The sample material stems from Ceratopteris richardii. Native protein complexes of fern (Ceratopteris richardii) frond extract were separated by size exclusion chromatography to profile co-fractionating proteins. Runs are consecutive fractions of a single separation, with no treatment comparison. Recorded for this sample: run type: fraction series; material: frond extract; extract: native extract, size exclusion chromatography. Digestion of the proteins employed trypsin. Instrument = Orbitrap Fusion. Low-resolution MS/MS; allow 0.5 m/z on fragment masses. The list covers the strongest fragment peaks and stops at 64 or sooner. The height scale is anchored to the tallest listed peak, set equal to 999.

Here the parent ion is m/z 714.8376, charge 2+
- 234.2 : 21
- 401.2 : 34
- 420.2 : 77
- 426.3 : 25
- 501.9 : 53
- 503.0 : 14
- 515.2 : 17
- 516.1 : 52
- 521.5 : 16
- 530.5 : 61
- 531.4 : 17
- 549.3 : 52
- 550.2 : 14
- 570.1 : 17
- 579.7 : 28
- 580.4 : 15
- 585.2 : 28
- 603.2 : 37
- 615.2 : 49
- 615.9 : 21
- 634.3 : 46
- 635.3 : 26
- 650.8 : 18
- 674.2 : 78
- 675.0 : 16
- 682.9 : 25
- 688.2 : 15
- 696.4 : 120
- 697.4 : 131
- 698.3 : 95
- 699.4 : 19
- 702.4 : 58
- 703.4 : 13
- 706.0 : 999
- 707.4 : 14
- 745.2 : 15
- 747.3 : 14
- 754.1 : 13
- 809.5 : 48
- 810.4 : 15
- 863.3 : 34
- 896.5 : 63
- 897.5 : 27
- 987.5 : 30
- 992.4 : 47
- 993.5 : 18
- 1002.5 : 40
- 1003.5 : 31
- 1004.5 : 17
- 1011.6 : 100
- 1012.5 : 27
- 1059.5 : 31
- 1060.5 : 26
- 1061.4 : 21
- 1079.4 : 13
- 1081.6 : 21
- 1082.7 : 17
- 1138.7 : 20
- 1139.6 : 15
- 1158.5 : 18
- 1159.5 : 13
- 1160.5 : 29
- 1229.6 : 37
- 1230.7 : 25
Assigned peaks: y2 +SK = 234.2, y4 +SV = 420.2, y5 +E = 549.3, y6 +F = 696.4, y7 +L = 809.5, y8 +S = 896.5, y9 +D = 1011.6, y10 2+ +M[+15.9949] = 579.7, y11 +A = 1229.6, b4-NH3 = 401.2, b5-NH3 = 516.1, b6-NH3 = 603.2, b8-NH3 = 863.3, b9-NH3 = 992.4, p-H2O 2+ = 706.0, y5 isotope = 550.2, y7 isotope = 810.4, y8 isotope = 897.5, y9 isotope = 1012.5, y11 isotope = 1230.7
Best candidate: QAAM[+15.9949]DSLFESVSK [99%]
Mods: oxidation on M4
Calculated mass: 1427.6602 Da
Precursor mass error: +0.3 ppm
Share of listed intensity explained: 59%
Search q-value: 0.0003
Measured neutral mass: 1427.661 Da
Order taken from the database: Q1-A2, S10-V11, S12-K13